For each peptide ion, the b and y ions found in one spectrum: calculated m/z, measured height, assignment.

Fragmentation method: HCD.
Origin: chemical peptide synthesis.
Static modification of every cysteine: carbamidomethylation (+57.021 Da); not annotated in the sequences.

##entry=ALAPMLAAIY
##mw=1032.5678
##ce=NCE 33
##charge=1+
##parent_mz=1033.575
185.13 <7%> (b2)
256.17 <18%> (b3)
295.17 <4%> (y2)
353.22 <8%> (b4)
484.26 <100%> (b5)
597.34 <51%> (b6)
668.38 <54%> (b7)
739.42 <27%> (b8)
778.42 <6%> (y7)
852.50 <3%> (b9)

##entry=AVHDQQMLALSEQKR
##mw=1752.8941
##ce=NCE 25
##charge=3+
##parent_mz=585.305
308.17 <29%> (b3)
324.18 <14%> (y5 2+)
380.72 <29%> (y6 2+)
405.68 <29%> (b7 2+)
416.24 <29%> (y7 2+)
462.22 <29%> (b8 2+)
497.74 <29%> (b9 2+)
560.32 <29%> (y4)
647.35 <100%> (y5)
679.32 <29%> (b6)
723.87 <71%> (y12 2+)
760.43 <57%> (y6)
792.40 <71%> (y13 2+)
810.36 <43%> (b7)
831.47 <71%> (y7)
923.44 <14%> (b8)
944.55 <14%> (y8)
994.48 <43%> (b9)

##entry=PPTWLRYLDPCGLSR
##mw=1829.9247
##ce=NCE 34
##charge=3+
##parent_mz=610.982
175.12 <7%> (y1)
195.11 <3%> (b2)
262.15 <2%> (y2)
296.16 <1%> (b3)
345.17 <10%> (y6 2+)
432.26 <6%> (y4)
514.29 <1%> (b8 2+)
571.80 <22%> (b9 2+)
592.29 <6%> (y5)
618.81 <2%> (y10 2+)
675.35 <7%> (y11 2+)
689.34 <100%> (y6)
768.39 <16%> (y12 2+)
804.37 <3%> (y7)
818.92 <25%> (y13 2+)
867.44 <53%> (y14 2+)
917.45 <1%> (y8)
1080.51 <3%> (y9)
1142.60 <2%> (b9)

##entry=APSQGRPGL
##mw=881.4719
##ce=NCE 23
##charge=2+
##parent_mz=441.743
169.10 <15%> (b2)
256.13 <4%> (b3)
286.18 <6%> (y3)
314.18 <2%> (y6 2+)
357.70 <9%> (y7 2+)
376.20 <4%> (b8 2+)
384.19 <4%> (b4)
406.22 <100%> (y8 2+)
499.30 <23%> (y5)
597.31 <5%> (b6)
627.36 <11%> (y6)
714.39 <51%> (y7)
811.44 <4%> (y8)

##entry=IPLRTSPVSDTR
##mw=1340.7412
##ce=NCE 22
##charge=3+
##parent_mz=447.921
211.14 <2%> (b2)
239.62 <1%> (y4 2+)
276.17 <18%> (y2)
334.71 <3%> (b6 2+)
337.68 <6%> (y6 2+)
383.23 <5%> (b7 2+)
391.19 <1%> (y3)
432.77 <4%> (b8 2+)
478.23 <15%> (y4)
533.80 <5%> (b10 2+)
566.31 <17%> (y10 2+)
577.29 <3%> (y5)
614.84 <100%> (y11 2+)
668.41 <6%> (b6)
674.35 <3%> (y6)

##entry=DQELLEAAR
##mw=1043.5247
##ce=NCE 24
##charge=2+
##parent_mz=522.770
175.12 <6%> (y1)
244.09 <89%> (b2)
246.16 <9%> (y2)
280.16 <1%> (y5 2+)
317.19 <23%> (y3)
373.14 <68%> (b3)
446.24 <64%> (y4)
465.26 <2%> (y8 2+)
486.22 <29%> (b4)
559.32 <100%> (y5)
599.30 <8%> (b5)
672.40 <66%> (y6)
728.35 <2%> (b6)
801.45 <95%> (y7)

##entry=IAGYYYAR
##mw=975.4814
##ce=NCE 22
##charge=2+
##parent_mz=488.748
185.13 <42%> (b2)
242.15 <8%> (b3)
246.16 <2%> (y2)
396.69 <2%> (y6 2+)
405.21 <3%> (b4)
409.22 <7%> (y3)
572.28 <23%> (y4)
735.35 <7%> (y5)
792.37 <100%> (y6)
863.40 <48%> (y7)

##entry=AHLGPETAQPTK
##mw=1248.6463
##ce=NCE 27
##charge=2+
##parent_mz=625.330
147.11 <3%> (y1)
209.10 <100%> (b2)
248.16 <2%> (y2)
322.19 <60%> (b3)
345.21 <27%> (y3)
379.21 <16%> (b4)
436.23 <3%> (y8 2+)
473.27 <2%> (y4)
521.28 <2%> (y10 2+)
544.31 <2%> (y5)
589.81 <27%> (y11 2+)
605.30 <2%> (b6)
645.36 <4%> (y6)
706.35 <2%> (b7)
774.40 <2%> (y7)
777.39 <3%> (b8)
871.45 <26%> (y8)
905.45 <22%> (b9)
928.47 <85%> (y9)
1041.56 <85%> (y10)
1103.55 <2%> (b11)

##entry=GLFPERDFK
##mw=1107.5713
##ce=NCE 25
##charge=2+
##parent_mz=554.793
147.11 <9%> (y1)
171.11 <15%> (b2)
294.18 <77%> (y2)
318.18 <13%> (b3)
396.21 <42%> (y6 2+)
469.74 <68%> (y7 2+)
526.28 <2%> (y8 2+)
565.31 <5%> (y4)
694.35 <3%> (y5)
700.38 <1%> (b6)
791.40 <100%> (y6)
815.40 <77%> (b7)
938.47 <16%> (y7)
962.47 <7%> (b8)

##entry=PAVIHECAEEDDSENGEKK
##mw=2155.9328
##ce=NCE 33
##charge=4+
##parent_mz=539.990
147.11 <32%> (y1)
169.10 <51%> (b2)
231.14 <4%> (y4 2+)
259.66 <16%> (b5 2+)
268.17 <35%> (b3)
275.21 <44%> (y2)
288.16 <12%> (y5 2+)
324.18 <9%> (b6 2+)
381.25 <16%> (b4)
396.20 <36%> (y7 2+)
404.19 <25%> (b7 2+)
404.25 <6%> (y3)
439.71 <37%> (b8 2+)
453.71 <14%> (y8 2+)
461.27 <53%> (y4)
504.23 <72%> (b9 2+)
511.23 <11%> (y9 2+)
518.31 <18%> (b5)
568.76 <44%> (b10 2+)
575.31 <100%> (y5)
575.75 <3%> (y10 2+)
592.90 <14%> (y15 3+)
626.27 <52%> (b11 2+)
630.60 <11%> (y16 3+)
640.27 <4%> (y11 2+)
647.35 <17%> (b6)
663.62 <8%> (y17 3+)
675.79 <17%> (y12 2+)
683.78 <49%> (b12 2+)
687.30 <31%> (y18 3+)
704.36 <33%> (y6)
727.30 <12%> (b13 2+)
755.80 <11%> (y13 2+)
791.39 <36%> (y7)
807.38 <14%> (b7)
820.32 <9%> (y14 2+)
878.42 <24%> (b8)
888.85 <16%> (y15 2+)
906.42 <20%> (y8)
945.39 <3%> (y16 2+)
1007.46 <26%> (b9)
1021.44 <17%> (y9)
1136.50 <4%> (b10)
1150.49 <11%> (y10)
1279.53 <3%> (y11)